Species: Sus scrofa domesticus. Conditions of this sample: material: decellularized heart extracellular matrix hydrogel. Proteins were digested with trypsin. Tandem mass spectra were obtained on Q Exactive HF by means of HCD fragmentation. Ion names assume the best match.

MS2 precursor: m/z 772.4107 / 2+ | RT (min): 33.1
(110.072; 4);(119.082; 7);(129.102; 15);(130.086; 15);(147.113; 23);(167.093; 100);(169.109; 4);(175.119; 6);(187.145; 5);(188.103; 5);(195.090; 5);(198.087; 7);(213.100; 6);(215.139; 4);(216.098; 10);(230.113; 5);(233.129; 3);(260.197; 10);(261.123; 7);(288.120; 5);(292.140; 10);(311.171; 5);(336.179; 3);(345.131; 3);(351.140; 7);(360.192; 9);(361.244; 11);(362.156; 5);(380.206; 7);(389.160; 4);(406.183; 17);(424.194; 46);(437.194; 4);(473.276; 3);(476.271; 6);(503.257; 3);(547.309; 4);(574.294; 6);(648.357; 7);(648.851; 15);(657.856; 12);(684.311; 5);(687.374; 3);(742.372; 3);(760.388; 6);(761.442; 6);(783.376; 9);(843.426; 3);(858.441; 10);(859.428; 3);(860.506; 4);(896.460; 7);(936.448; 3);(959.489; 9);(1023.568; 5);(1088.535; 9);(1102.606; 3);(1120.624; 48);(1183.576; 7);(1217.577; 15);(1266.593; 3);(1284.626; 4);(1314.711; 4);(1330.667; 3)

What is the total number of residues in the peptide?
The peptide is 13 residues long.

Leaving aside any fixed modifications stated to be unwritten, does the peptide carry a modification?
Yes, report carbamidomethylation on H3.

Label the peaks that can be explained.
y1 147.113; y2 260.197; y3 361.244; y4 476.271; y5 547.309; y6 648.357; y7 761.442; y8 860.506; y9 1023.568; y10 1120.624; y11 1314.711; y11^2 657.856; b2 230.113; b3 424.194; b5 684.311; b6 783.376; b7 896.460; b10 1183.576; b11 1284.626; y1-H2O 129.102; y1-NH3 130.086; y10-H2O 1102.606; y11-H2O^2 648.851; b3-H2O 406.183; internal-LT-CO 187.145; internal-LT 215.139; internal-PY-CO 233.129; internal-PY 261.123; internal-TAD 288.120; internal-H(cam)P 292.140; internal-PYV 360.192; internal-PYVL 473.276; imm(H) 110.072

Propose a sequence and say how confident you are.
TQH(cam)PYVLTADTLK
Estimated probability: 0.90

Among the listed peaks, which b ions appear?
b2, b3, b5, b6, b7, b10 and b11.